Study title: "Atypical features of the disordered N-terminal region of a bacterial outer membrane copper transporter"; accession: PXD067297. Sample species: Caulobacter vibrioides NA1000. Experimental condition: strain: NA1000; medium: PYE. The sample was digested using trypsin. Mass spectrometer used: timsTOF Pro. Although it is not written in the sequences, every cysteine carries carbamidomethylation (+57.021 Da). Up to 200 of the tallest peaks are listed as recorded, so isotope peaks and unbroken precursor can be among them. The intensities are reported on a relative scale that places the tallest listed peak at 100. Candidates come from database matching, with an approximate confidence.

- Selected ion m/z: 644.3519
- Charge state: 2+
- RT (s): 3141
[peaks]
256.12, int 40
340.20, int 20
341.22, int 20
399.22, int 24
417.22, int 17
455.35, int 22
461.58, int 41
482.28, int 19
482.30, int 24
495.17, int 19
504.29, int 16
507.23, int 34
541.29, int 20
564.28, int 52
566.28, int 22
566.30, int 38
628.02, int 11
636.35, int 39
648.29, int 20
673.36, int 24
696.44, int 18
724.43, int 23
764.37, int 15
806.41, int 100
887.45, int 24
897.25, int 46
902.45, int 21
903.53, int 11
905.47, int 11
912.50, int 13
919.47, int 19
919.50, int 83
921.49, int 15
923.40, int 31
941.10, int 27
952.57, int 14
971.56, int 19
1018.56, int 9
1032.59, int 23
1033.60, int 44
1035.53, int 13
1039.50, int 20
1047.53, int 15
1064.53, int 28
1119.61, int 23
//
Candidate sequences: {"APSILELFQGGR": "99%"}
PTMs: none | Elemental formula: C58H94N16O17 | Calculated mass: 1286.6983 Da | Intensity explained: 31% | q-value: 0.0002 | Organism: Caulobacter vibrioides | Order taken from the database: A1-P2, E6-L7, Q9-R12
Assignments: 417.22 -> y(4), 482.30 -> b(5), 564.28 -> y(5), 724.43 -> b(7), 806.41 -> y(7), 902.45 -> y(8)-NH3, 919.50 -> y(8), 1032.59 -> y(9), 1119.61 -> y(10)